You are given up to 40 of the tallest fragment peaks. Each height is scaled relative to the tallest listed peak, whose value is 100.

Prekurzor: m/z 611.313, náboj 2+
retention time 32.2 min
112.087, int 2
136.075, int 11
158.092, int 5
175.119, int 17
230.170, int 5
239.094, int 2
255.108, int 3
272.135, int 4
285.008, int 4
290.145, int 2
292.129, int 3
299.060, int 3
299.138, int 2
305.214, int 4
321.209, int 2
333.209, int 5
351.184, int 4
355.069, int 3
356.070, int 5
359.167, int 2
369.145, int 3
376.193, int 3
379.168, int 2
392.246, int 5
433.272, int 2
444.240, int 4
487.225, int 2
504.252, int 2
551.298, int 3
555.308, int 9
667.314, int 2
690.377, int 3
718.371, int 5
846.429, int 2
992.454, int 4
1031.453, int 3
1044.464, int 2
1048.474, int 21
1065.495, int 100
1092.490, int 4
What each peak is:
| m/z | ion |
|---|---|
| 112.087 | imm R-NH3 |
| 136.075 | imm Y |
| 158.092 | y1-NH3 |
| 175.119 | y1 |
| 272.135 | y2-NH3 |
| 305.214 | whole tag |
| 359.167 | y3-NH3 |
| 376.193 | y3 |
| 392.246 | b1 |
| 487.225 | y4-NH3 |
| 504.252 | y4 |
| 555.308 | b2 |
| 667.314 | y5 |
| 690.377 | a3 |
| 718.371 | b3 |
| 846.429 | b4 |
Candidate: [TMTpro]-SYYQSNR (99%)
Modifications: a TMTpro tag on the N-terminus
Share of listed intensity explained: 29%
Backbone bonds with an ion: 5 of 6
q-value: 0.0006
Peptide ends: one end was not made by the enzyme

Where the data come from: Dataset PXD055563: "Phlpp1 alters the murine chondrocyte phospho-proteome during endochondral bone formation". Source species: Mus musculus. Recorded for this sample: material: chondrocytes; extract: total protein (unenriched); fraction: 11. The protease used was trypsin. MS/MS acquired on Orbitrap Fusion Lumos.